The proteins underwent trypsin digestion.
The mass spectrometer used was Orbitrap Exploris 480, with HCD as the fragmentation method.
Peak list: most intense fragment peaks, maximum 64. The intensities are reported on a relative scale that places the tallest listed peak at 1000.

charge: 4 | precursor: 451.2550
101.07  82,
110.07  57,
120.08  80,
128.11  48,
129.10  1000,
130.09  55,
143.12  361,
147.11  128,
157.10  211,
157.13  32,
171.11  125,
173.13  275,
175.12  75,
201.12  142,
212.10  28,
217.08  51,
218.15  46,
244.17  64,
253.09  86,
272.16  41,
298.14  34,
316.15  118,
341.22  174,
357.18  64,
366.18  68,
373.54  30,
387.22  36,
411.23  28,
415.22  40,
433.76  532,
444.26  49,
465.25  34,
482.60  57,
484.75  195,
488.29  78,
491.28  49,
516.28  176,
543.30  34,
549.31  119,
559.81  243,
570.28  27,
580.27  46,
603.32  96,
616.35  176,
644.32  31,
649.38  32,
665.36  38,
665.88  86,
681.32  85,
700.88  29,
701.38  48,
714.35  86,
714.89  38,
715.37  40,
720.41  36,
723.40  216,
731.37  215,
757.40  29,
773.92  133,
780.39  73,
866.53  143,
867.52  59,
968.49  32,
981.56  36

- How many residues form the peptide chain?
  18 residues in total.

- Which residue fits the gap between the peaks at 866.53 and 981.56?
  Gap: 115.03 | Match: aspartate (D) | Residue mass: 115.03

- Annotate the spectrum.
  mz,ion
147.11,y(1)
218.15,y(2)
866.53,y(9)
433.76,y(9)(2+)
981.56,y(10)
491.28,y(10)(2+)
559.81,y(11)(2+)
373.54,y(11)(3+)
616.35,y(12)(2+)
665.88,y(13)(2+)
444.26,y(13)(3+)
723.40,y(14)(2+)
482.60,y(14)(3+)
773.92,y(15)(2+)
516.28,y(15)(3+)
549.31,y(16)(3+)
157.10,b(2)
411.23,b(8)(2+)
130.09,y(1)-NH3
201.12,y(2)-NH3
714.89,y(14)-NH3(2+)
129.10,a(2)
217.08,internal TD
253.09,internal HD
298.14,internal VTD-H2O
316.15,internal VTD
415.22,internal VVTD
465.25,internal DVIH
110.07,Imm-H

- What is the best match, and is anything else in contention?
  GVVTDVIHDPGRGAPLAK
Posterior probability: 99%
Could also be: none found

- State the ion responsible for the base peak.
  The ion at m/z 129.10 is a(2), corresponding to the first 2 residues (GV), charge 1+, minus CO.